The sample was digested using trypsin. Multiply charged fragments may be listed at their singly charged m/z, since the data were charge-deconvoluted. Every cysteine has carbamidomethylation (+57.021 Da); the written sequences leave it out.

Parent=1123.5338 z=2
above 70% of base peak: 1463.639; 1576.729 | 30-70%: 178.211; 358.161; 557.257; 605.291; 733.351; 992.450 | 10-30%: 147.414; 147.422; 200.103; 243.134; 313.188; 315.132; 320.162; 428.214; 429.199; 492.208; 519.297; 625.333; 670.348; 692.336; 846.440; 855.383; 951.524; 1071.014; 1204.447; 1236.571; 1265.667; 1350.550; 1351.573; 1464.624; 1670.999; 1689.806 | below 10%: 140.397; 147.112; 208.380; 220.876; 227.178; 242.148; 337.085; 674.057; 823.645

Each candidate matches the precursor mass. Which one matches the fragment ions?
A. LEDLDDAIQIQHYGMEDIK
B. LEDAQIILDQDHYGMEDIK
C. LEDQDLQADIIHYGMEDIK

Pick B, LEDAQIILDQDHYGMEDIK. Matched b and y ions: 6 for A, 13 for B and 6 for C.

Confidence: confident, 99%
Fragment matches:
* 147.112 = y1
* 200.103 = internal-AQ
* 242.148 = internal-QI
* 243.134 = b2
* 313.188 = internal-AQI
* 315.132 = internal-DAQ
* 358.161 = b3
* 428.214 = internal-DAQI
* 429.199 = b4
* 557.257 = b5
* 670.348 = b6
* 692.336 = y6
* 855.383 = y7
* 992.450 = y8
* 1350.550 = y11
* 1463.639 = y12
* 1576.729 = y13
* 1689.806 = y14